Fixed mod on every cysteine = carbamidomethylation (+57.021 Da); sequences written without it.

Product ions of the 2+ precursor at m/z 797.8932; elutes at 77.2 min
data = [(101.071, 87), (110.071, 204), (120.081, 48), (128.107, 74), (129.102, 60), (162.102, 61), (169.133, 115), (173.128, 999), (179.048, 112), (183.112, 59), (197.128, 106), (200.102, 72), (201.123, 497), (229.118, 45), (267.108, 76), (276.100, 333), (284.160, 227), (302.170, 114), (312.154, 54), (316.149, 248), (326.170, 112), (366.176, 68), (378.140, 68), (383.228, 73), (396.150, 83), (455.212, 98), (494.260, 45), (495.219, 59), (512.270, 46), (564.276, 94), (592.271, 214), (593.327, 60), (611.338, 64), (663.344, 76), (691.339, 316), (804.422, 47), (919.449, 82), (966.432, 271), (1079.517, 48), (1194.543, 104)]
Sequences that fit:
* TVTVDLPVEEHVPC - 0.99
Monoisotopic mass: 1593.7709 Da | Error: +0.6 ppm | Intensity explained: 84% | Cleavages seen: 7 of 13 | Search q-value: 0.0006 | From protein: BMA-HSP-110 (bma-hsp-110, A0A0K0IYH1) | Protein positions: 561-574 | Measured neutral mass: 1593.772 Da | Order not fixed by the main ion series: T1-V2, P7-V12
Labelled peaks:
imm H: 110.071
internal PV-CO: 169.133
a2: 173.128
y1: 179.048
b2-H2O: 183.112
internal PV: 197.128
b2: 201.123
internal DL: 229.118
internal EH: 267.108
y2: 276.100
b3-H2O: 284.160
b3: 302.170
internal TVD: 316.149
internal DLP: 326.170
internal EHV: 366.176
internal EEH-H2O: 378.140
b4-H2O: 383.228
internal EEH: 396.150
internal PVEE: 455.212
internal VEEH: 495.219
internal PVEEH: 592.271
b6-H2O: 611.338
internal PVEEHV: 691.339
y8: 966.432
y9: 1079.517
y10: 1194.543

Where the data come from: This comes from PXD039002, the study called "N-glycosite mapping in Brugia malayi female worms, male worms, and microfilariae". The origin of the sample is Brugia malayi. Worm lysis in SDS/DTT, FASP trypsin digestion, optional Fbs1-GYR N-glycopeptide enrichment, PNGase F deglycosylation in 18O water; nanoLC C18 (Aurora 25 cm) 180 min gradient, Q Exactive, top-10 stepped-energy HCD, technical triplicates. Sample details: material: microfilariae; time: microfilariae; treatment: PNGase F deglycosylation in 18O water; extract: total tryptic peptides (no enrichment). The digesting enzyme was trypsin. Mass spectrometer Q Exactive, fragmentation HCD.